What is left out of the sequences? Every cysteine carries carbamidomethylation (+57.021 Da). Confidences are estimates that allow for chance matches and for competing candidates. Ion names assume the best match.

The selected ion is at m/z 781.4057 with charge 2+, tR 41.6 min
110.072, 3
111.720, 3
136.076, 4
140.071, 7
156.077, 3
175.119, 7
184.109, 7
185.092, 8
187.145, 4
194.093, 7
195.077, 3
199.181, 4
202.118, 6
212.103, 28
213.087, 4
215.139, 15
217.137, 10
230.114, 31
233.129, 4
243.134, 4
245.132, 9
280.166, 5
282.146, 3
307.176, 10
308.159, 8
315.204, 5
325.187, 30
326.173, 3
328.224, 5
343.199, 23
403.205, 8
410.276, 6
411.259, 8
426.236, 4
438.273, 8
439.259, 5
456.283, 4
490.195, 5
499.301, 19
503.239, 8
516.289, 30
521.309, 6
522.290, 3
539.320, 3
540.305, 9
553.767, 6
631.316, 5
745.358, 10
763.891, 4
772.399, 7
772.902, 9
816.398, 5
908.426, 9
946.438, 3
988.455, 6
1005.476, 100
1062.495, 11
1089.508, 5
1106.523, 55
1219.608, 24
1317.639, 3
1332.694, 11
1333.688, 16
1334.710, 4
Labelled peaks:
175.119 y1 +R
403.205 y4 +GNG
516.289 y5 +L
631.316 y6 +D
745.358 y7 +N
908.426 y8 +Y
1005.476 y9 +P
503.239 y9²⁺
1106.523 y10 +T
553.767 y10²⁺
1219.608 y11 +I
1332.694 y12 +L
230.114 b2 +QT
343.199 b3 +L
456.283 b4 +I
988.455 y9-NH3
212.103 b2-H2O
213.087 b2-NH3
325.187 b3-H2O
326.173 b3-NH3
438.273 b4-H2O
439.259 b4-NH3
539.320 b5-H2O
540.305 b5-NH3
202.118 a2
315.204 a3
772.399 precursor-H2O²⁺
187.145 int(TL-CO)
215.139 int(TL)
328.224 int(TLI)
490.195 int(PYND)
136.076 Imm-Y
772.902 precursor-H2O²⁺ iso1
1333.688 y12 iso1
Proposed peptide: QTLITPYNDLGNGR
Probability correct: 99%
Close rivals: none close
Calculated mass: 1560.7896 Da; Precursor mass error: +4.6 ppm; Backbone bonds with an ion: 10 of 13; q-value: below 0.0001; Precursor neutral mass: 1560.797 Da; Order not shown by the fragments: Q1-T2, G11-G13

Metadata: enzyme=trypsin. The peptide ions were fragmented by HCD.